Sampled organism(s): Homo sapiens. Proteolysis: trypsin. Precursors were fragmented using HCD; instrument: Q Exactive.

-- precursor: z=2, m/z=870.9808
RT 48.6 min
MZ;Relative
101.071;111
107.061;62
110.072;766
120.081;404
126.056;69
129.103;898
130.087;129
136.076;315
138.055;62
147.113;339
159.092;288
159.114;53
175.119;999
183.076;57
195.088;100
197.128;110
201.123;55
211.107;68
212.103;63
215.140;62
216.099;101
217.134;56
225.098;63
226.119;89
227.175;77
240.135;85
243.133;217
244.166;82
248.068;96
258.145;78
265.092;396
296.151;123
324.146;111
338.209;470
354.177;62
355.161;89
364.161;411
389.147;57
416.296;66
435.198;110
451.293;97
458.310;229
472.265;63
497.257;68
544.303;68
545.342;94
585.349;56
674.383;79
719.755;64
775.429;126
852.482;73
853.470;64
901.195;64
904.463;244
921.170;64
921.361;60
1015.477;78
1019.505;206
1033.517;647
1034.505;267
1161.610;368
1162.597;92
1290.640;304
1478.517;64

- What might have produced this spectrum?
  (pyro)-QIILEKEETEELKR (prob. 90%)

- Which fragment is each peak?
  101.071 immonium Q
175.119 y1+
197.128 a2+
338.209 b3+
416.296 y3+
451.293 b4+
545.342 y4+
674.383 y5+
775.429 y6+
904.463 y7+
1033.517 y8+
1161.610 y9+
1290.640 y10+

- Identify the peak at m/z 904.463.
  You are looking at y7+ at m/z 904.463, which corresponds to the last 7 residues (ETEELKR), charge 1+.